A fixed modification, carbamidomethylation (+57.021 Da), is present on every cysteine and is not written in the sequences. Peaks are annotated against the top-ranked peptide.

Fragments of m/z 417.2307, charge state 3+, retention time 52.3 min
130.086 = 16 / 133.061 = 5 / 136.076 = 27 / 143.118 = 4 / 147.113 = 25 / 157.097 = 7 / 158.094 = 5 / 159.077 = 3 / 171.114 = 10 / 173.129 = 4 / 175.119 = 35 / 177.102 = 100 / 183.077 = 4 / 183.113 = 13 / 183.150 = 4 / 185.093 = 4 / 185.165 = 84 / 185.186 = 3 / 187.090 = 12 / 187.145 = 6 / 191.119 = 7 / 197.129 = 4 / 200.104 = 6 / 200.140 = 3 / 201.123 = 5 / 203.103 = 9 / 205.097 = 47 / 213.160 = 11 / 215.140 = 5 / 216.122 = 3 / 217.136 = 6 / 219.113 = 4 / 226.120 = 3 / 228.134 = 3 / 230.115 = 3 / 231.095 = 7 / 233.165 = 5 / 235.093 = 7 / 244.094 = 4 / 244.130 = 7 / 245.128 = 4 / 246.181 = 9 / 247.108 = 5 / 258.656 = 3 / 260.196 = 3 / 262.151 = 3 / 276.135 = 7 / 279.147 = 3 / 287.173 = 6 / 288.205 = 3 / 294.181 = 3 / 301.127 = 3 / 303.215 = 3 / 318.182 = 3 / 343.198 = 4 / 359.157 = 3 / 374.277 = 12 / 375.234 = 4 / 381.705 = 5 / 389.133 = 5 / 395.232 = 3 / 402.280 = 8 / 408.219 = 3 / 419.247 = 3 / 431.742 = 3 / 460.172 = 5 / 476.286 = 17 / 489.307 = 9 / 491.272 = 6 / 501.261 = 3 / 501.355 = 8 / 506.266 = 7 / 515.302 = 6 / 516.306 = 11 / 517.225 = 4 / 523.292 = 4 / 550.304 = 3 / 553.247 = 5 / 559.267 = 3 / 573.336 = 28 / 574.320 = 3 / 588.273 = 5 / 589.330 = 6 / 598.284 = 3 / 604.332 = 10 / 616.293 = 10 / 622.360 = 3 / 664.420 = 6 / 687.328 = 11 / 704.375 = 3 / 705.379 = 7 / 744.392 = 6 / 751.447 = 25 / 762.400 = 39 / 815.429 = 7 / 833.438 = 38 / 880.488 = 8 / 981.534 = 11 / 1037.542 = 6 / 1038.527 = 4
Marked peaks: 185.165 is a2, 762.400 is y7, 833.438 is y8, 147.113 is y1, 130.086 is y1-NH3, 374.277 is y3, 213.160 is b2, 604.332 is y5, 246.181 is y2, 489.307 is y4, 705.379 is y6, 815.429 is y8-H2O, 276.135 is internal GFA, 744.392 is y7-H2O, 1037.542 is y10, 381.705 is y7^2, 389.133 is internal GTDD, 343.198 is internal DKV, 318.182 is internal IGF, 408.219 is y8-H2O^2, 359.157 is internal DDK, 230.115 is internal AGT
Possible identities:
#1 VIGFAGTDDKVK [very high]
Elemental formula: C56H92N14O18
Calculated mass: 1248.6714 Da
Precursor error: -0.9 ppm
Cleavages seen: 9 of 11
Protein match: Prostaglandin reductase 1 (778466, Q1HPR4)
Position in protein: 175-186
Organism: Bombyx mori
Residues the ladder does not order: V1-I2, G3-F4

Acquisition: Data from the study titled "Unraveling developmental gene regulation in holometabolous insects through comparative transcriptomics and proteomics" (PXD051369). The sample was sourced from Bombyx mori. Experimental condition: material: whole animal; time: egg, freshly laid (white); stage: egg. The protease here was trypsin. MS/MS on Orbitrap Exploris 480, fragmentation by HCD.